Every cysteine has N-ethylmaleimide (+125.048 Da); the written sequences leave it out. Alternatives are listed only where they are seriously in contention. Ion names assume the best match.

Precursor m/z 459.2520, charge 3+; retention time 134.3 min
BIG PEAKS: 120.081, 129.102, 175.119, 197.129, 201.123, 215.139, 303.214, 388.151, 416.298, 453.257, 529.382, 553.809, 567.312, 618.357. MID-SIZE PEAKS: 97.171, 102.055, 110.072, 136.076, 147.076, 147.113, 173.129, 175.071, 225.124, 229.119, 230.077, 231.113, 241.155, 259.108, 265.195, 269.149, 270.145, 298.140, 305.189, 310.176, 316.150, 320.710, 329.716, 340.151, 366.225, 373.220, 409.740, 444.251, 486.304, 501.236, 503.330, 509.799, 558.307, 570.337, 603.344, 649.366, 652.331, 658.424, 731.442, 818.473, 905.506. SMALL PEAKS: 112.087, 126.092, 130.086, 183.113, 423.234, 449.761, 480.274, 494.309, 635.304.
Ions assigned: {"453.257": "y8++", "201.123": "int LS", "416.298": "y3+", "618.357": "y5+", "567.312": "y10++", "303.214": "y2+", "129.102": "y1-H2O+", "215.139": "a2+", "102.055": "a1+", "225.124": "b2-H2O+", "409.740": "y7++", "509.799": "y9++", "229.119": "int LD", "905.506": "y8+", "503.330": "y4+", "366.225": "y6++", "818.473": "y7+", "731.442": "y6+", "173.129": "int LS-CO", "298.140": "int DLS-H2O", "147.113": "y1+", "340.151": "b3-H2O+", "175.071": "int SS", "486.304": "y4-NH3+", "444.251": "y8-H2O++", "558.307": "y10-H2O++", "316.150": "int DLS", "147.076": "int SS-CO", "130.086": "y1-NH3+", "112.087": "imm R-NH3", "183.113": "int LS-H2O"}
Best hit: ELDLSSLDSIRK - near certain
Elemental formula: C58H102N16O22
Calculated mass: 1374.7355 Da
Precursor mass error: -0.9 ppm
Backbone bonds with an ion: 10 of 11
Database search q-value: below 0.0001
Neutral mass: 1374.734 Da

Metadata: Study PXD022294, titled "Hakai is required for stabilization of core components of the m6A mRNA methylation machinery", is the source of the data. Sample: Drosophila melanogaster. The study asks how the E3 ubiquitin ligase Hakai contributes to the m6A mRNA methyltransferase complex in Drosophila S2R+ cells. Proteome analyses compared Hakai-depleted cells with lacZ dsRNA control cells using SILAC forward and reverse label swaps, and label-free proteomes were acquired for control knockdowns. Recorded for this sample: strain: S2R+; material: cells; genotype: control knockdown (lacZ dsRNA). Protease: trypsin. MS instrument: Q Exactive Plus | fragmentation: HCD.